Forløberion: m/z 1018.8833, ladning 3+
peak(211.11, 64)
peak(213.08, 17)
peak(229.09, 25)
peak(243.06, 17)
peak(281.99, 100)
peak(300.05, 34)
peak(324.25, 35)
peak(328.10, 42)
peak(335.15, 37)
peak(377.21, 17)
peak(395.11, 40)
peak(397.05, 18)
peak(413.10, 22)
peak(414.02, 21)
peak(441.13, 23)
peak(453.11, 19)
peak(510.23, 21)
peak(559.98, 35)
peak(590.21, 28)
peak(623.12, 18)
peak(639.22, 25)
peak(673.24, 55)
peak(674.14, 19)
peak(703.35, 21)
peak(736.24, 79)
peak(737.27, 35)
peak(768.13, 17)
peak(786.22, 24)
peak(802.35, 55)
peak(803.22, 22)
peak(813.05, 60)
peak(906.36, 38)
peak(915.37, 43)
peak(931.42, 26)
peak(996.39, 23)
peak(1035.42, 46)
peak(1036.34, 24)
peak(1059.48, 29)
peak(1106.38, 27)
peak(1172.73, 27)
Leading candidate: IEPLWYLPIIPMVLVNGAEGIGTGWSTK
Probability correct: 0.90
Modifications: none | Share of listed intensity explained: 35% | Bonds covered: 10 of 27 | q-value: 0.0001 | Species: Drosophila melanogaster | Observed mass: 3053.628 Da | Residues the ladder does not order: I1-E2, P3-L4, P8-G17, G20-I21, G22-W25, S26-K28
Fragment annotation: 243.06 [b2]; 335.15 [y3]; 453.11 [b4]; 639.22 [b5]; 736.24 [y7]; 737.27 [y7+i]; 802.35 [b6]; 803.22 [b6+i]; 906.36 [y9]; 915.37 [b7]; 1035.42 [y10]; 1036.34 [y10+i]; 1106.38 [y11]

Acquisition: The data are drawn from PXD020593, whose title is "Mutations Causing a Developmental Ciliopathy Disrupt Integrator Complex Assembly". Organisms in this study: Drosophila melanogaster and Homo sapiens. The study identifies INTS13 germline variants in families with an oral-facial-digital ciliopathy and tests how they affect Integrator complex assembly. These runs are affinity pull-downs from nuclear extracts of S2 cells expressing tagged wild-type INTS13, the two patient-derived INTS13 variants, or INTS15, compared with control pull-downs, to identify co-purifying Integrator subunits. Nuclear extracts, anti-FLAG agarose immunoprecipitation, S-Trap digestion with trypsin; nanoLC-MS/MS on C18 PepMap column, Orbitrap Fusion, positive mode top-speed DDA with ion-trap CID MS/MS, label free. The protease here was trypsin. MS used: Orbitrap Fusion. The fragment scans are low resolution (about ±0.5 m/z).